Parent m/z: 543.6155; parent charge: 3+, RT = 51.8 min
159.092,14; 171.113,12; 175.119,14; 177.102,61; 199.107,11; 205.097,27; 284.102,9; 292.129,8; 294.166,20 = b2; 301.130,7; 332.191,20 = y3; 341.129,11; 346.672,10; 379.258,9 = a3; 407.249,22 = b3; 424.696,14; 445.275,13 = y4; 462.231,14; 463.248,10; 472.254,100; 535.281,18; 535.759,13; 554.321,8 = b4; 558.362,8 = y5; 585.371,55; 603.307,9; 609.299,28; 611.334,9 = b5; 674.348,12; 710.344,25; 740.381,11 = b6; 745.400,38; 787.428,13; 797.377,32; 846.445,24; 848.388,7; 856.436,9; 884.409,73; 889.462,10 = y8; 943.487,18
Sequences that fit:
#1 RHIFGESDELIGQK: 99%
Elemental formula: C71H113N21O23 | Calculated mass: 1627.8318 Da | Error: -4.4 ppm | Matched intensity: 16% | Backbone bonds with an ion: 8 of 13 | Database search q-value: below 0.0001 | Precursor neutral mass: 1627.825 Da

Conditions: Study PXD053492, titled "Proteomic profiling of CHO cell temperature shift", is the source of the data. Sample organism: Cricetulus griseus. Sample conditions: strain: CHO-K1 (monoclonal antibody producing); material: cells; medium: SFM-II; treatment: temperature shift to 31 °C. Cleaved with trypsin. Run on Orbitrap Eclipse, fragmented with HCD.